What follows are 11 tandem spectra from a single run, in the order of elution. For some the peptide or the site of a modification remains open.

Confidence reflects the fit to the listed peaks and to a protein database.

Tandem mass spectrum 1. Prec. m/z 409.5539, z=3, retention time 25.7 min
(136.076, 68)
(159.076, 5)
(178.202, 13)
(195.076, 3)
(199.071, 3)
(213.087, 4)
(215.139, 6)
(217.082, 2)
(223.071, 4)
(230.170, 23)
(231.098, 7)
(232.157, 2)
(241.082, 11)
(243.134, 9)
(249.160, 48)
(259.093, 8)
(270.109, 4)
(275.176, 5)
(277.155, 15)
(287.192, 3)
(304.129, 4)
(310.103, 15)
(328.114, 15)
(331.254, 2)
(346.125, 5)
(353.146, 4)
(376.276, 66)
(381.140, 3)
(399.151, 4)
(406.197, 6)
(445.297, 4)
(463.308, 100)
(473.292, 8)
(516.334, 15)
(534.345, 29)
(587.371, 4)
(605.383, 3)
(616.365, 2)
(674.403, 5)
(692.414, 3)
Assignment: YIEESAASK[+229.1629]
ID confidence: confident
Modifications: a TMT 6/10/11-plex tag on K9
Formula: C51[13C]4H88N11[15N]O19
Monoisotopic mass: 1225.6393 Da
Bond coverage: 7 of 8
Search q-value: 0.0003
Taxon: Mus musculus
Assignments: 136.076 is imm Y | 159.076 is internal SA | 199.071 is internal ES-H2O | 215.139 is internal IE-CO | 217.082 is internal ES | 230.170 is whole tag | 231.098 is internal EE-CO | 232.157 is y2 2+ | 241.082 is internal EE-H2O | 243.134 is internal IE | 249.160 is a2 | 259.093 is internal EE | 277.155 is b2 | 328.114 is internal EES-H2O | 346.125 is internal EES | 376.276 is y1 | 406.197 is b3 | 445.297 is y2-H2O | 463.308 is y2 | 516.334 is y3-H2O | 534.345 is y3 | 587.371 is y4-H2O | 605.383 is y4 | 674.403 is y5-H2O | 692.414 is y5

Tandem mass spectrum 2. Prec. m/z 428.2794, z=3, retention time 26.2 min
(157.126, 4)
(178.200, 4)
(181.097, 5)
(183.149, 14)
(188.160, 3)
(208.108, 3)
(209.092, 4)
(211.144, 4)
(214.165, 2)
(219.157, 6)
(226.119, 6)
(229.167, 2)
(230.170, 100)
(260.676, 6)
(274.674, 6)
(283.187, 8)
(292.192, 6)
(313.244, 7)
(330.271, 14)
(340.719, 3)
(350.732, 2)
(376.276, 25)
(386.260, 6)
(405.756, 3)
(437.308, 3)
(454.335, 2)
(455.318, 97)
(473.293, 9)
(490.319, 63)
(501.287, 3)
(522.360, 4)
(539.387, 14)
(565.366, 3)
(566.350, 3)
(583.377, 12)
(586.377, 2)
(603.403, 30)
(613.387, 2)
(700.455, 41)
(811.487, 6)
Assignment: K[+229.1629]PQPLNK[+229.1629]
ID confidence: possible
Alternative assignments: [+229.1629]-KPQPLNK[+229.1629] [unlikely]
Localization is not certain.
Taxon: Mus musculus
Assignments (top candidate): 183.149 is internal PL-CO | 211.144 is internal PL | 219.157 is b2-H2O 2+ | 226.119 is internal PQ | 230.170 is whole tag | 283.187 is b3-H2O 2+ | 292.192 is b3 2+ | 330.271 is a1 | 340.719 is b4 2+ | 350.732 is y4 2+ | 376.276 is y1 | 437.308 is b2-H2O | 455.318 is b2 | 473.293 is y2-NH3 | 490.319 is y2 | 565.366 is b3-H2O | 566.350 is b3-NH3 | 583.377 is b3 | 586.377 is y3-NH3 | 603.403 is y3 | 700.455 is y4 | 811.487 is y5-NH3

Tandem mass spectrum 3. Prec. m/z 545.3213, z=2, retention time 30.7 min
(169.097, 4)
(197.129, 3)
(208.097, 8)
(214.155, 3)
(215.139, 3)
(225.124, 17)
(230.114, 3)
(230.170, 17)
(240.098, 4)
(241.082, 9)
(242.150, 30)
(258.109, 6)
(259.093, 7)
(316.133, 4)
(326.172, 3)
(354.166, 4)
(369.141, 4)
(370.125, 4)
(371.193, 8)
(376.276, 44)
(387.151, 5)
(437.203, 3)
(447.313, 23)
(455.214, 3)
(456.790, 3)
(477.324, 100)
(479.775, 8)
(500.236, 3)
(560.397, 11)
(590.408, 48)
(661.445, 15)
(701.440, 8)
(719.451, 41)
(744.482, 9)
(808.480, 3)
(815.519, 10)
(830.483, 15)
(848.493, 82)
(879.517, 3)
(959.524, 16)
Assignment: LQEEITK[+229.1629]
ID confidence: confident
Modifications: a TMT 6/10/11-plex tag on K7
Formula: C45[13C]4H85N10[15N]O16
Monoisotopic mass: 1088.6280 Da
Bond coverage: 5 of 6
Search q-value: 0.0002
Assignments: 197.129 is internal IT-H2O | 214.155 is a2 | 215.139 is internal IT | 225.124 is b2-NH3 | 230.114 is internal QE-CO | 230.170 is whole tag | 240.098 is internal QE-H2O | 241.082 is internal EE-H2O | 242.150 is b2 | 258.109 is internal QE | 259.093 is internal EE | 354.166 is b3-NH3 | 369.141 is internal QEE-H2O | 371.193 is b3 | 376.276 is y1 | 387.151 is internal QEE | 477.324 is y2 | 479.775 is y6-H2O 2+ | 500.236 is b4 | 590.408 is y3 | 701.440 is y4-H2O | 719.451 is y4 | 830.483 is y5-H2O | 848.493 is y5 | 959.524 is y6-NH3

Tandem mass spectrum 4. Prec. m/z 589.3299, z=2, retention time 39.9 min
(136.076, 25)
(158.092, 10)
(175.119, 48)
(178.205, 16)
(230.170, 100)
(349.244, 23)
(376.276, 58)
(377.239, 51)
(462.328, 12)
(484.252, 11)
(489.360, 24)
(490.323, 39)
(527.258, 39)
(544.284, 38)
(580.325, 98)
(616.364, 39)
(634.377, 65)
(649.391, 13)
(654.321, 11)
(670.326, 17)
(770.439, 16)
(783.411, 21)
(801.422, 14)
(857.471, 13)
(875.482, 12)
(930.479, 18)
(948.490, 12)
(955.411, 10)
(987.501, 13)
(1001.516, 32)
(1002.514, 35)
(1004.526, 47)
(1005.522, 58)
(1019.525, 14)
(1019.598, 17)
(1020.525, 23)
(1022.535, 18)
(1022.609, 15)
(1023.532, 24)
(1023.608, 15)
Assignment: not identified

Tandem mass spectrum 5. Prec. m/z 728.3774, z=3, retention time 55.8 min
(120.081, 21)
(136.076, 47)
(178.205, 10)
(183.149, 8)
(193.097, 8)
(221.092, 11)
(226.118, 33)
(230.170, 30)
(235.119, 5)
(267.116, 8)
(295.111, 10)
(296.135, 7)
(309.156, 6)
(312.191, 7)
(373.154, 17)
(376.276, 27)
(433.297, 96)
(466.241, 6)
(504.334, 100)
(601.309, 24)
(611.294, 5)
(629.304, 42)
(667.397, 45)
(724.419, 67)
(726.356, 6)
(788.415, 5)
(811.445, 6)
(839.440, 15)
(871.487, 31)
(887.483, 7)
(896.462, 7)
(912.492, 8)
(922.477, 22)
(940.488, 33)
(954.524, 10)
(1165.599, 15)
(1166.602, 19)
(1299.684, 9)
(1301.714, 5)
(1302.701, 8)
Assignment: YGLSAHPITPQM[+15.9949]FGYAGK[+229.1629]
ID confidence: confident
Modifications: oxidation on M12 and a TMT 6/10/11-plex tag on K18
Formula: C98[13C]4H152N23[15N]O27S
Monoisotopic mass: 2182.1084 Da
Bond coverage: 12 of 17
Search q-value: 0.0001
Taxon: Mus musculus
Assignments: 120.081 is imm F | 136.076 is imm Y | 193.097 is a2 | 221.092 is b2 | 226.118 is internal PQ | 230.170 is whole tag | 235.119 is internal HP | 267.116 is internal M[+15.9949]F-CO | 295.111 is internal M[+15.9949]F | 296.135 is internal SAH | 312.191 is internal PIT | 373.154 is internal PQM[+15.9949] | 376.276 is y1 | 433.297 is y2 | 504.334 is y3 | 601.309 is a6 | 611.294 is b6-H2O | 629.304 is b6 | 667.397 is y4 | 724.419 is y5 | 726.356 is b7 | 811.445 is a8 | 839.440 is b8 | 871.487 is y6 | 912.492 is a9 | 922.477 is b9-H2O | 940.488 is b9 | 954.524 is y7-CH4SO | 1165.599 is b11 | 1166.602 is b11 iso1

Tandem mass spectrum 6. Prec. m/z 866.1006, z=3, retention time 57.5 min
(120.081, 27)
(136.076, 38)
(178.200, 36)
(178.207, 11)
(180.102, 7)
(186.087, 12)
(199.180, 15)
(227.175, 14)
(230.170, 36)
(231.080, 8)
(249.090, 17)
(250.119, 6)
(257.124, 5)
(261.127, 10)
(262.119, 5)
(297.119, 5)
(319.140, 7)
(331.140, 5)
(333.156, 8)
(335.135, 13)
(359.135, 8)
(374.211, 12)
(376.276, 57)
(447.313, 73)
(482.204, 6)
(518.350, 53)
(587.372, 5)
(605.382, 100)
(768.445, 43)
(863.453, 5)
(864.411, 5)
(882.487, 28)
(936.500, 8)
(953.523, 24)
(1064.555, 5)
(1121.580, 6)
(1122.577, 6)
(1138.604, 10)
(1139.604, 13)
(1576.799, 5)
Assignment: ILM[+15.9949]TSSASGIYGNFGQANYSAAK[+229.1629]
ID confidence: confident
Modifications: oxidation on M3 and a TMT 6/10/11-plex tag on K23
Formula: C111[13C]4H179N28[15N]O37S
Monoisotopic mass: 2595.2842 Da
Bond coverage: 11 of 22
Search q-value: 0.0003
Taxon: Mus musculus
Assignments: 120.081 is imm F | 136.076 is imm Y | 186.087 is internal GQ | 199.180 is a2 | 227.175 is b2 | 230.170 is whole tag | 231.080 is internal M[+15.9949]T-H2O | 249.090 is internal M[+15.9949]T | 257.124 is internal GQA | 261.127 is internal LM[+15.9949] | 262.119 is internal NF | 319.140 is internal GNF | 333.156 is internal FGQ | 335.135 is internal YGN | 374.211 is b3 | 376.276 is y1 | 447.313 is y2 | 482.204 is internal YGNF | 518.350 is y3 | 587.372 is y4-H2O | 605.382 is y4 | 768.445 is y5 | 864.411 is b9 | 882.487 is y6 | 936.500 is y7-NH3 | 953.523 is y7 | 1064.555 is y8-NH3 | 1121.580 is y9-NH3 | 1122.577 is y9-NH3 iso1 | 1138.604 is y9 | 1139.604 is y9 iso1

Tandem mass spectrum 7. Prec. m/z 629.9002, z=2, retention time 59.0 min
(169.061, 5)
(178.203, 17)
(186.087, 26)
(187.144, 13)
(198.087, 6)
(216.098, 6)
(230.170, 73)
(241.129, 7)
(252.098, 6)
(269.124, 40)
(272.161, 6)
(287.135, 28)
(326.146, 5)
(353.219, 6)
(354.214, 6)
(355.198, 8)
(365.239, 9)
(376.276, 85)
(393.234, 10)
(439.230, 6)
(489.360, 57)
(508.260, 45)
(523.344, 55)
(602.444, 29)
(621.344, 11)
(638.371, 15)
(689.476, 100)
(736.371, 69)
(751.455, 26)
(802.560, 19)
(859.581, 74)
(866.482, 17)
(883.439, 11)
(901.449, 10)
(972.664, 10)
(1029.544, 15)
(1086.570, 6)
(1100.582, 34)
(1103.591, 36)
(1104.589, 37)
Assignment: ANTIGISLIK[+229.1629]
ID confidence: confident
Modifications: a TMT 6/10/11-plex tag on K10
Formula: C54[13C]4H104N13[15N]O16
Monoisotopic mass: 1257.7859 Da
Bond coverage: 8 of 9
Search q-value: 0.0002
Taxon: Mus musculus
Assignments: 169.061 is b2-NH3 | 186.087 is b2 | 198.087 is internal NT-H2O | 216.098 is internal NT | 230.170 is whole tag | 269.124 is b3-H2O | 272.161 is internal TIG | 287.135 is b3 | 376.276 is y1 | 439.230 is b5-H2O | 489.360 is y2 | 602.444 is y3 | 689.476 is y4 | 802.560 is y5 | 859.581 is y6 | 972.664 is y7

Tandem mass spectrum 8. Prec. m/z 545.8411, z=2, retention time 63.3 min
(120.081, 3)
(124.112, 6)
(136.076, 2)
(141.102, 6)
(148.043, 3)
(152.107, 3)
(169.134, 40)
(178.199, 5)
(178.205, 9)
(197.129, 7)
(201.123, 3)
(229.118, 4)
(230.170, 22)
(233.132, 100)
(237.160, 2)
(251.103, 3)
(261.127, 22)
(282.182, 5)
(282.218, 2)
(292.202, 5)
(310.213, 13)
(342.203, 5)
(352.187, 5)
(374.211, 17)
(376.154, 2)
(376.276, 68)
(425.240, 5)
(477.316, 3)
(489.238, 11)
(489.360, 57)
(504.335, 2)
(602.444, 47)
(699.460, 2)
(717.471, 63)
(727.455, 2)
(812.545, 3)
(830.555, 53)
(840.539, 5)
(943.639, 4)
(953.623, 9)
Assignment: M[+15.9949]ILDLLK[+229.1629]
ID confidence: possible
Alternative assignments: M[+15.9949]LLDILK[+229.1629] [possible]
These differ only by I and L, which have the same mass.
Assignments (top candidate): 197.129 is b2-CH4SO | 201.123 is internal LD-CO | 229.118 is internal LD | 230.170 is whole tag | 233.132 is a2 | 261.127 is b2 | 310.213 is b3-CH4SO | 342.203 is internal ILD | 374.211 is b3 | 376.276 is y1 | 425.240 is b4-CH4SO | 489.238 is b4 | 489.360 is y2 | 602.444 is y3 | 699.460 is y4-H2O | 717.471 is y4 | 812.545 is y5-H2O | 830.555 is y5 | 943.639 is y6

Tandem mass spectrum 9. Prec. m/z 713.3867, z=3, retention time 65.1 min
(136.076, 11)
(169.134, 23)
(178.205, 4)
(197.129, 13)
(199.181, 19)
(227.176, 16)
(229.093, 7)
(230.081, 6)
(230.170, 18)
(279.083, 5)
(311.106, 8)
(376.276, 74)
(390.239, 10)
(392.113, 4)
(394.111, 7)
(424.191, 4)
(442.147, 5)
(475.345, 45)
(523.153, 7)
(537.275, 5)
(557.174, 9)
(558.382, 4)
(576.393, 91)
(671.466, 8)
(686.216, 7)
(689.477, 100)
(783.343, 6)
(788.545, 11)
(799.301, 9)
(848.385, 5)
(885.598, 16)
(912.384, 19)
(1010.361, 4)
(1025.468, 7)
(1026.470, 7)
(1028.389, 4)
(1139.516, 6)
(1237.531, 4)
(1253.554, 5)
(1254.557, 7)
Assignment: ILYM[+15.9949]MDEINNPVLTVK[+229.1629]
ID confidence: probable
Alternative assignments: ILYMM[+15.9949]DEINNPVLTVK[+229.1629] [unlikely]
Localization is not certain.
Modifications: oxidation on M4 and a TMT 6/10/11-plex tag on K16
Formula: C93[13C]4H161N20[15N]O28S2
Monoisotopic mass: 2137.1366 Da
Bond coverage: 13 of 15
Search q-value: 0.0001
Assignments (top candidate): 136.076 is imm Y | 169.134 is internal PV-CO | 197.129 is internal PV | 199.181 is a2 | 227.176 is b2 | 229.093 is internal NN | 230.170 is whole tag | 279.083 is internal M[+15.9949]M | 311.106 is internal YM[+15.9949] | 376.276 is y1 | 390.239 is b3 | 394.111 is internal M[+15.9949]MD | 424.191 is internal LYM[+15.9949] | 442.147 is internal YM[+15.9949]M | 475.345 is y2 | 523.153 is internal M[+15.9949]MDE | 537.275 is b4 | 557.174 is internal YM[+15.9949]MD | 558.382 is y3-H2O | 576.393 is y3 | 671.466 is y4-H2O | 689.477 is y4 | 783.343 is b6 | 788.545 is y5 | 848.385 is b7-CH4SO | 885.598 is y6 | 912.384 is b7 | 1025.468 is b8 | 1026.470 is b8 iso1 | 1139.516 is b9 | 1253.554 is b10 | 1254.557 is b10 iso1

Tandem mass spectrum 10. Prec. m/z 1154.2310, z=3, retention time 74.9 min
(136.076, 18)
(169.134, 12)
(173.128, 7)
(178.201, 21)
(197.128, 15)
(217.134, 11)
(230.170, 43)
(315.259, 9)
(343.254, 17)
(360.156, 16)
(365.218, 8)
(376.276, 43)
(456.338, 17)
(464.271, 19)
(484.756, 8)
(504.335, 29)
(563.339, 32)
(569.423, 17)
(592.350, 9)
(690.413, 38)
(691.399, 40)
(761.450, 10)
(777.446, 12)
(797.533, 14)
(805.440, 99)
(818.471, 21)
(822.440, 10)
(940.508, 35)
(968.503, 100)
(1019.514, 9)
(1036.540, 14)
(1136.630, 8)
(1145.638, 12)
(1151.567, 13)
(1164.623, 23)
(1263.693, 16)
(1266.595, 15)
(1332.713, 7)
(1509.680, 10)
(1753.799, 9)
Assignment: [+229.1629]-SFVQNYPVVSIEDPFDQDDW[+31.9898]GAWQK[+229.1629]
ID confidence: probable
Modifications: a TMT 6/10/11-plex tag on the N-terminus, dioxidation on W20 and a TMT 6/10/11-plex tag on K25
Formula: C153[13C]8H228N34[15N]2O49
Monoisotopic mass: 3459.6665 Da
Bond coverage: 17 of 24
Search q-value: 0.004
Taxon: Mus musculus
Assignments: 136.076 is imm Y | 169.134 is internal PV-CO | 197.128 is internal PV | 230.170 is whole tag | 360.156 is internal DPF | 376.276 is y1 | 464.271 is b2 | 504.335 is y2 | 563.339 is b3 | 690.413 is y3 | 691.399 is b4 | 761.450 is y4 | 777.446 is a5 | 805.440 is b5 | 818.471 is y5 | 940.508 is a6 | 968.503 is b6 | 1019.514 is y6-NH3 | 1036.540 is y6 | 1136.630 is a8 | 1151.567 is y7 | 1164.623 is b8 | 1263.693 is b9 | 1266.595 is y8 | 1332.713 is b10-H2O | 1509.680 is y10 | 1753.799 is y12

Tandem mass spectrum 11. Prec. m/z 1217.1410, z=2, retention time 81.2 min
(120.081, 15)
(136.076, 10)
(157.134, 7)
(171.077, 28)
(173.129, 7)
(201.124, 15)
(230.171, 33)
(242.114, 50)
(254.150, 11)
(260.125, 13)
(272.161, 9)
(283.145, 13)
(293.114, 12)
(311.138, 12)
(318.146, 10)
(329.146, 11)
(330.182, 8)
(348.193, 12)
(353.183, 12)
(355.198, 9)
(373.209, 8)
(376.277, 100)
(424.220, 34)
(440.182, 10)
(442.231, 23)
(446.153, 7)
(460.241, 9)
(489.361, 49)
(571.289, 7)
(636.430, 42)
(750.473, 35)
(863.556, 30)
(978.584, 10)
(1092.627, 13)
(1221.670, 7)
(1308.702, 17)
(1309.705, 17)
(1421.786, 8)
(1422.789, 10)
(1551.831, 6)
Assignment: STAISLFYELSENDLNFIK[+229.1629]
ID confidence: confident
Modifications: a TMT 6/10/11-plex tag on K19
Formula: C109[13C]4H174N23[15N]O35
Monoisotopic mass: 2432.2678 Da
Bond coverage: 13 of 18
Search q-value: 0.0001
Taxon: Mus musculus
Assignments: 120.081 is imm F | 136.076 is imm Y | 171.077 is b2-H2O | 173.129 is internal IS-CO | 201.124 is internal IS | 230.171 is whole tag | 242.114 is b3-H2O | 254.150 is internal AIS-H2O | 260.125 is b3 | 272.161 is internal AIS | 283.145 is internal FY-CO | 293.114 is internal YE | 311.138 is internal FY | 330.182 is internal SLF-H2O | 348.193 is internal SLF | 355.198 is b4-H2O | 373.209 is b4 | 376.277 is y1 | 424.220 is internal LFY | 440.182 is internal FYE | 442.231 is b5-H2O | 446.153 is internal SEND | 460.241 is b5 | 489.361 is y2 | 636.430 is y3 | 750.473 is y4 | 863.556 is y5 | 978.584 is y6 | 1092.627 is y7 | 1221.670 is y8 | 1308.702 is y9 | 1309.705 is y9 iso1 | 1421.786 is y10 | 1422.789 is y10 iso1

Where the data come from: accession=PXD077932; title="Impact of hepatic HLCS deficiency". organism=Mus musculus. Sample conditions: run type: fraction series; material: liver; genotype: Hlcs floxed; time: 24 h fasted; tmt mix: eGFP-injected control and iCre-injected Hlcs liver knockout; fraction: 5. Protease used: trypsin. Instrument = Orbitrap Fusion Lumos; fragmentation = HCD.